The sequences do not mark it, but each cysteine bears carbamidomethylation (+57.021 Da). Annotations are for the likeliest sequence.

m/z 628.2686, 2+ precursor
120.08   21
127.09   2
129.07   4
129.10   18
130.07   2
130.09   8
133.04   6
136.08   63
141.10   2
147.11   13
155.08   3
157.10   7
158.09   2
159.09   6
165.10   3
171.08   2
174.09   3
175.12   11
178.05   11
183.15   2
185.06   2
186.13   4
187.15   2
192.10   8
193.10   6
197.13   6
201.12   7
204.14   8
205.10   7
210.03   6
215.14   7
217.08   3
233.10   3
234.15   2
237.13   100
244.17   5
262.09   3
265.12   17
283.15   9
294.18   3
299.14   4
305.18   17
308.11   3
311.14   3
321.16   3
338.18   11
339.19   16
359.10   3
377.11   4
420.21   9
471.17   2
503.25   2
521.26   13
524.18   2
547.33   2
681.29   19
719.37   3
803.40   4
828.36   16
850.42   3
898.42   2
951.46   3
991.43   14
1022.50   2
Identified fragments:
* 147.11 = y1+
* 204.14 = y2+
* 305.18 = y3+
* 420.21 = y4+
* 521.26 = y5+
* 681.29 = y6+
* 828.36 = y7+
* 991.43 = y8+
* 265.12 = b2+
* 129.10 = y1-H2O+
* 130.09 = y1-NH3+
* 186.13 = y2-H2O+
* 503.25 = y5-H2O+
* 237.13 = a2+
* 217.08 = TD internal
* 262.09 = CT internal
* 283.15 = YF-CO internal
* 308.11 = FC internal
* 311.14 = YF internal
* 359.10 = CTD-H2O internal
* 377.11 = CTD internal
* 471.17 = YFC internal
* 524.18 = FCTD internal
* 120.08 = F immonium
* 133.04 = C(cam) immonium
* 136.08 = Y immonium
Shortlist:
* TYYFCTDTGK [0.99]
Mods: only the fixed ones
Calculated mass: 1254.5227 Da
Mass error: -0.0 ppm
Matched intensity: 68%
Bonds covered: 8 of 9
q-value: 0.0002
Organism: Homo sapiens
Observed mass: 1254.523 Da

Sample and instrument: Sample source (organism): Homo sapiens. Proximity-labelling proteomics to find proteins interacting with the Kv1.3 potassium channel in Jurkat T cells. TurboID was fused to the N or C terminus of Kv1.3, or to a C-terminal fusion lacking the PDZ-binding motif, and stably expressed. Biotinylated proteins (streptavidin pull-down) and whole-cell proteomes were compared with untransduced control cells (n=3 per group). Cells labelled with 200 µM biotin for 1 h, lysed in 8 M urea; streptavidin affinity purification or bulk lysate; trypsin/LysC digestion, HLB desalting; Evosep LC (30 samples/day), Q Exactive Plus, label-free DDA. Experimental condition: strain: Jurkat clone E6-1; material: cells; medium: RPMI-1640 with 10% FBS. The peptides result from digestion with trypsin. Charge deconvolution was applied to those fragments whose charge was readable.